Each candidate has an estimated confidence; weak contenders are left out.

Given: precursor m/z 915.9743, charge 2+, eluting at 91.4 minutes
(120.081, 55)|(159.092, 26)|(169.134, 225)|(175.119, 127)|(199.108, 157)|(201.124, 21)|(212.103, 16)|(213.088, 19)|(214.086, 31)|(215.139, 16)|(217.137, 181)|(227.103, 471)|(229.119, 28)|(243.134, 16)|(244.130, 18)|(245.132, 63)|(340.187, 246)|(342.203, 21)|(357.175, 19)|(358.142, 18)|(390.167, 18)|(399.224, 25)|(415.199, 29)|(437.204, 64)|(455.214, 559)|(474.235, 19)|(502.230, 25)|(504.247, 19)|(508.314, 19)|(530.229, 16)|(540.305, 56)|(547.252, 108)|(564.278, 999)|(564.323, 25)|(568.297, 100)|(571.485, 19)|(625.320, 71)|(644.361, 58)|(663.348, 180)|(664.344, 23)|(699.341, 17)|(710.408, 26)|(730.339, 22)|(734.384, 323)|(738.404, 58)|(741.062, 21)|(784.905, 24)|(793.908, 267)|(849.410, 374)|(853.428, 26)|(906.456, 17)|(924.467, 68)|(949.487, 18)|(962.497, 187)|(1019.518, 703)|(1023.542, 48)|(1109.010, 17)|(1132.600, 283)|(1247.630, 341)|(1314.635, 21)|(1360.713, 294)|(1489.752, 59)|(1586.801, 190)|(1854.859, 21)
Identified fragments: [(564.278, "y4"), (1019.518, "y9"), (455.214, "internal-PELD"), (227.103, "internal-PE"), (849.410, "y7"), (1247.630, "y11"), (734.384, "y6"), (1360.713, "y12"), (1132.600, "y10"), (793.908, "y14++"), (340.187, "internal-PEL"), (1586.801, "y14"), (962.497, "y8"), (217.137, "a2"), (663.348, "y5"), (199.108, "internal-PE-CO"), (175.119, "y1"), (547.252, "y4-NH3"), (568.297, "internal-PELDL"), (625.320, "internal-PELDLG"), (245.132, "b2"), (1489.752, "y13"), (229.119, "internal-LD"), (399.224, "internal-LDLG"), (784.905, "y14-H2O++"), (201.124, "internal-LD-CO"), (342.203, "internal-LDL"), (357.175, "internal-GLDA"), (390.167, "internal-PYE"), (358.142, "internal-MPE"), (699.341, "b6"), (243.134, "internal-EL"), (215.139, "internal-EL-CO")]
Top hit: LMPELDLGLDAVPYER [99%]
PTMs: none
Chemical formula: C82H131N19O26S
Theoretical neutral mass: 1829.9233 Da
Precursor error: +5.8 ppm
Protein match: AAA family ATPase (THSYN_11765, A0A2K8U7N7)
Position in protein: 406-421
Observed mass: 1829.934 Da
Residues the ladder does not order: L1-M2, P13-E15

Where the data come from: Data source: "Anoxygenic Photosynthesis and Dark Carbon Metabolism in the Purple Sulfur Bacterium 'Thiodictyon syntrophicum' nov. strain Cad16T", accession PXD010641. The sample analysed here came from Candidatus Thiodictyon syntrophicum str. Cad16. The sample: strain: Cad16T; genome: GCA_002813775.1; material: cells from in situ dialysis bag culture; medium: autotrophic Pfennig's medium II; setting: Lake Cadagno chemocline, in situ. Protein cleavage by trypsin. Instrument used: Q Exactive. Fragmentation used: HCD.